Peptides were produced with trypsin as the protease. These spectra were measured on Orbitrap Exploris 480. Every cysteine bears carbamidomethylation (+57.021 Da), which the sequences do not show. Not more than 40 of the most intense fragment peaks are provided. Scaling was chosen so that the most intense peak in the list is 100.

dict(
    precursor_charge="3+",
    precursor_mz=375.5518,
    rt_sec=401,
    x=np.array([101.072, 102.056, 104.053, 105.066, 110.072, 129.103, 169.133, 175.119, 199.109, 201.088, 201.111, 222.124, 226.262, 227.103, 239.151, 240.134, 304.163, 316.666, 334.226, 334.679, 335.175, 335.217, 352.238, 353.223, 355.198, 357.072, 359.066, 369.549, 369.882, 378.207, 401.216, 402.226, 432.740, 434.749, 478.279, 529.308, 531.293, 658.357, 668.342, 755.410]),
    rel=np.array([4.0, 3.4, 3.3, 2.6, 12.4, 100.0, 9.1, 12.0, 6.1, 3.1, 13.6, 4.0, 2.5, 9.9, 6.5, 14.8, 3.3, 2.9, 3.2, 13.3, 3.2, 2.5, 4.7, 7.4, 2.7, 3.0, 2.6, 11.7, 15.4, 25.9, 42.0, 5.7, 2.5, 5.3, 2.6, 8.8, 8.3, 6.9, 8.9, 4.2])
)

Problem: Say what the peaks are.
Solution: 175.119 [y1], 304.163 [y2], 401.216 [y3], 201.111 [y3^2], 529.308 [y4], 658.357 [y5], 755.410 [y6], 378.207 [y6^2], 434.749 [y7^2], 239.151 [b2-18], 240.134 [b2-17], 352.238 [b3-18], 353.223 [b3-17], 101.072 [a1], 369.549 [precursor-18^3], 369.882 [precursor-17^3], 199.109 [internal PE-28], 227.103 [internal PE], 355.198 [internal PEK], 102.056 [immonium E]

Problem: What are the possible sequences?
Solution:
- QKLPEKPER: firm, 99%

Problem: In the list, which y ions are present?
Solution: y1, y2, y3, y4, y5, y6 and y7.

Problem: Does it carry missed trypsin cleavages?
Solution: 1 skipped, after K2.

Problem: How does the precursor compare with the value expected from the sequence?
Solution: Referenced to the computed m/z of 375.5523, the error is -1.2 ppm.

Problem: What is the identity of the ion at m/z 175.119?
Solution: The peak at m/z 175.119 is y1: the last residue (R), charge 1+.